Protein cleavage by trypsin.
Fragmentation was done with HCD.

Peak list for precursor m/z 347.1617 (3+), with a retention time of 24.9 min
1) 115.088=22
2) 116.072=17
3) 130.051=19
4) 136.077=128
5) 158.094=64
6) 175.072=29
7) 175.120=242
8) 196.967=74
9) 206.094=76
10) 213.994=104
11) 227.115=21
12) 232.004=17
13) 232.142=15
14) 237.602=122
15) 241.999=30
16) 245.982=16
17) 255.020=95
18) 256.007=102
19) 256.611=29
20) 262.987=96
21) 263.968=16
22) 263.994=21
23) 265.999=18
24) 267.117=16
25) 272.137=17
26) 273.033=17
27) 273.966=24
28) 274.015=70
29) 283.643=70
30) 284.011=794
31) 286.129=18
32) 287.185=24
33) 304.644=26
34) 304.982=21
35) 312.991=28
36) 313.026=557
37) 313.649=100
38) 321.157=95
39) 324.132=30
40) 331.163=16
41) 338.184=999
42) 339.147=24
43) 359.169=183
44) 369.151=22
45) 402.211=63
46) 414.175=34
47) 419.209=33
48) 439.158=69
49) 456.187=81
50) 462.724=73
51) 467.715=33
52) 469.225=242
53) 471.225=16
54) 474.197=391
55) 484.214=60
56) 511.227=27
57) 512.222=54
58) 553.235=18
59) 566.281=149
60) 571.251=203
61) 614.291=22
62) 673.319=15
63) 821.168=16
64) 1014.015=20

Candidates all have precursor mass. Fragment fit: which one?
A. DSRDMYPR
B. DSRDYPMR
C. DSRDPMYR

Candidate C. For the b and y ions, the match counts are 8 for A, 8 for B and 12 for C.

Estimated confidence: 99%
Assignments: 136.077: immonium Y | 158.094: y1-17 | 175.072: a2 | 175.120: y1 | 237.602: b4^2 | 272.137: int RD | 283.643: y4^2 | 286.129: b5^2 | 321.157: y2-17 | 338.184: y2 | 359.169: b3 | 419.209: y6^2 | 456.187: b4-18 | 462.724: y7^2 | 469.225: y3 | 474.197: b4 | 553.235: b5-18 | 566.281: y4 | 571.251: b5